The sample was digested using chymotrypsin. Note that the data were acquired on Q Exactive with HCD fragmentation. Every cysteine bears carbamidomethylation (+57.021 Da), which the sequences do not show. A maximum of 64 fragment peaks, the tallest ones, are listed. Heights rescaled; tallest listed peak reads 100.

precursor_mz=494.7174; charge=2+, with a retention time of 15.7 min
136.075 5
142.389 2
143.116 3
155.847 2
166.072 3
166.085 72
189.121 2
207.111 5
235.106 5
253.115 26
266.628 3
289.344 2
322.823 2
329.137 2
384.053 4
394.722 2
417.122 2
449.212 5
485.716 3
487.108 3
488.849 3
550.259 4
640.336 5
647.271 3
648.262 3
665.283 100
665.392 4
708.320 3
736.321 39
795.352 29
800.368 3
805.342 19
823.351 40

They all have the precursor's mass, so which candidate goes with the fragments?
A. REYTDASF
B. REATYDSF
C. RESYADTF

REYTDASF, labeled A. Ion matches (b and y): 7 for A, 4 for B and 2 for C.

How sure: 99%
Peaks accounted for:
| m/z | ion |
|---|---|
| 136.075 | immonium Y |
| 166.085 | y(1)+ |
| 235.106 | y(2)-H2O+ |
| 253.115 | y(2)+ |
| 266.628 | b(4)-H2O++ |
| 449.212 | b(3)+ |
| 485.716 | parent-H2O++ |
| 550.259 | b(4)+ |
| 647.271 | b(5)-H2O+ |
| 648.262 | b(5)-NH3+ |
| 665.283 | b(5)+ |
| 736.321 | b(6)+ |
| 795.352 | a(7)+ |
| 805.342 | b(7)-H2O+ |
| 823.351 | b(7)+ |